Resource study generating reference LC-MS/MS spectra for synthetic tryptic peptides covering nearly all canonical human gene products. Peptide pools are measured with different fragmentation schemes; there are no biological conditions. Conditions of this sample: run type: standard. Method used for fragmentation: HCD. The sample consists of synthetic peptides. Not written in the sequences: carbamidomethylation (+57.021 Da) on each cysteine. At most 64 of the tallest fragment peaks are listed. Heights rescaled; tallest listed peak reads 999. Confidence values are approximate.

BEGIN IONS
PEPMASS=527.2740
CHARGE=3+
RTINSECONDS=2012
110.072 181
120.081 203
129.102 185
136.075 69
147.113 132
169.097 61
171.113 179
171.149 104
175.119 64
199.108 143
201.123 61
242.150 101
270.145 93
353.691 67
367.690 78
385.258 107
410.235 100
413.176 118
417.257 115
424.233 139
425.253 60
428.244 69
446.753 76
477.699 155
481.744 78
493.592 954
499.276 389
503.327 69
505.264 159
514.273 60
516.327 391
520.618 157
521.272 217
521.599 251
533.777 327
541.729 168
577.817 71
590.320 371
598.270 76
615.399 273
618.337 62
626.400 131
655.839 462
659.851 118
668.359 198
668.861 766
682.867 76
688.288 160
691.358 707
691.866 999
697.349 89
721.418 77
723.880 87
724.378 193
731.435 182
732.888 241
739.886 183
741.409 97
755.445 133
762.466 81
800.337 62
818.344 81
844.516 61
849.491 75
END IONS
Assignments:
147.113 → y1 +K
417.257 → y3 +NR
516.327 → y4 +V
615.399 → y5 +V
762.466 → y6 +F
849.491 → y7 +S
425.253 → y7 2+
505.264 → y8 2+ +C
533.777 → y9 2+ +G
590.320 → y10 2+ +I
655.839 → y11 2+ +M
691.358 → y12 2+ +A
739.886 → y13 2+ +P
493.592 → y13 3+
199.108 → b2 +TP
270.145 → b3 +A
514.273 → b5 +MI
129.102 → y1-H2O
800.337 → b8-H2O
171.113 → a2
242.150 → a3
521.272 → prec-H2O 3+
521.599 → prec-NH3 3+
120.081 → Imm-F
691.866 → y12 2+ isotope
Call: TPAMIGCSFVVNRK
Est. probability: 99%
Lower-ranked matches: none
PTMs: only the fixed ones; Elemental formula: C68H114N20O19S2; Monoisotopic mass: 1578.8011 Da; Share of listed intensity explained: 57%; Measured neutral mass: 1578.800 Da